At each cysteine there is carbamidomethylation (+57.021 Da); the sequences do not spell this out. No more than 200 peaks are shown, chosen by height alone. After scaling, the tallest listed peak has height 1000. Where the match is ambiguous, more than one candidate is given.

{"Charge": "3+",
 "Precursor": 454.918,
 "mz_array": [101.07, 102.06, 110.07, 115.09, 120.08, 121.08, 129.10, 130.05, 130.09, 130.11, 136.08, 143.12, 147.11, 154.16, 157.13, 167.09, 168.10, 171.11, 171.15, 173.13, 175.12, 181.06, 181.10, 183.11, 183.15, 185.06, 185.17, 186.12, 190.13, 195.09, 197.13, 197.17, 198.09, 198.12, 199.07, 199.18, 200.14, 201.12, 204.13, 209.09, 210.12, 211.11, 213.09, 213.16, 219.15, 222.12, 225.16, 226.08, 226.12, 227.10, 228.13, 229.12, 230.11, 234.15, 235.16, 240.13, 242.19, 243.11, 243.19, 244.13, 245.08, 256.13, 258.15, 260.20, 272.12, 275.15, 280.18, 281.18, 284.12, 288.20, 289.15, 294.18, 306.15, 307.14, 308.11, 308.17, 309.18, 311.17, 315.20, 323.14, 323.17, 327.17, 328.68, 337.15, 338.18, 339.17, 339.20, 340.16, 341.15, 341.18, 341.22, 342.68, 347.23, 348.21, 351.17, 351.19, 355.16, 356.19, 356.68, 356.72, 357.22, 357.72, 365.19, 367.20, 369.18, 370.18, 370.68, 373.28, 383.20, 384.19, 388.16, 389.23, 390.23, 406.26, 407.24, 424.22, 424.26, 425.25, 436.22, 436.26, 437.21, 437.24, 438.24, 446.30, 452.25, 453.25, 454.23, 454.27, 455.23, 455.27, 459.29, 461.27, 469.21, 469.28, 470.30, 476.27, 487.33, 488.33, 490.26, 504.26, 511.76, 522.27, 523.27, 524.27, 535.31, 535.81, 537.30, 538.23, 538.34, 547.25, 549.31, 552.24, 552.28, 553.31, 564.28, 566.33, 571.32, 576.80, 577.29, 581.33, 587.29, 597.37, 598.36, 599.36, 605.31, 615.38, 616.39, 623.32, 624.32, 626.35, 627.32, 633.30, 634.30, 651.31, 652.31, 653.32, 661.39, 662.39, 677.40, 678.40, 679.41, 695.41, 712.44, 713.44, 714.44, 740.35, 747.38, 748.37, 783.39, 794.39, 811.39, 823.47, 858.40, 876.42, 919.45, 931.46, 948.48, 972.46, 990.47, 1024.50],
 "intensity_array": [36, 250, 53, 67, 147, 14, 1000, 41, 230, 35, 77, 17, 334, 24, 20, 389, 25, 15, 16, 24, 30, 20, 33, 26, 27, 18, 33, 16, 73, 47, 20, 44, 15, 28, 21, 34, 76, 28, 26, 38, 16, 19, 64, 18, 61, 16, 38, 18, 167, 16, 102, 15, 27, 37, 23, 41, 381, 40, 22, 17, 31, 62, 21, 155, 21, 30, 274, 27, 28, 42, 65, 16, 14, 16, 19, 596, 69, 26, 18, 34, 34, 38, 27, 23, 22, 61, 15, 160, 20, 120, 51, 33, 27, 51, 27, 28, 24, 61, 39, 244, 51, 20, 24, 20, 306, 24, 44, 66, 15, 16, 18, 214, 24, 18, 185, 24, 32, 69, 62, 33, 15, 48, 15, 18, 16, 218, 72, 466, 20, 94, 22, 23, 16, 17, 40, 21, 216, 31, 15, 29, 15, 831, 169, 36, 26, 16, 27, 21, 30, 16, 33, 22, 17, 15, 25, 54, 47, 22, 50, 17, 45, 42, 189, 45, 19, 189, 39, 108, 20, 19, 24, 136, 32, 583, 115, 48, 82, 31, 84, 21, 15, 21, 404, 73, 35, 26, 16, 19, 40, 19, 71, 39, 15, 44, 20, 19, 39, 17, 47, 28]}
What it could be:
- KNKN[Deamidated]FDQNLLK 80%
- KN[Deamidated]KNFDQNLLK 20%
Localization is not certain.
Observed mass: 1361.732 Da
Fragment assignments for the leading candidate: 147.11: y1, 260.20: y2, 373.28: y3, 487.33: y4, 615.38: y5, 186.12: b3++, 748.37: b6, 876.42: b7, 990.47: b8, 552.28: b9++, 129.10: y1-H2O, 130.09: y1-NH3, 242.19: y2-H2O, 470.30: y4-NH3, 598.36: y5-NH3, 226.12: b2-NH3, 972.46: b8-H2O, 341.22: internal NLL, 356.19: internal QNL, 469.28: internal QNLL, 101.07: Imm-Q, 120.08: Imm-F, 121.08: Imm-F iso1, 130.11: y1-H2O iso1, 243.19: y2-H2O iso1, 488.33: y4 iso1, 599.36: y5-NH3 iso1, 616.39: y5 iso1

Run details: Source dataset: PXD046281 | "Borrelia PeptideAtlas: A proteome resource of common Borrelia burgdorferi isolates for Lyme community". Sample: Borreliella burgdorferi. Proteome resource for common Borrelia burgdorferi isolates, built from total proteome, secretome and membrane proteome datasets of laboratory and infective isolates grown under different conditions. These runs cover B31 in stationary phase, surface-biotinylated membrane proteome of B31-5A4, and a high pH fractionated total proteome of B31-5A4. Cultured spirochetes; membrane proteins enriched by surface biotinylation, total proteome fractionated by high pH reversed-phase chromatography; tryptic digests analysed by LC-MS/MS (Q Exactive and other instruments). Sample details: run type: fraction series; strain: B31-5A4; extract: total proteome, high pH reversed-phase fractionation; fraction: fraction 13.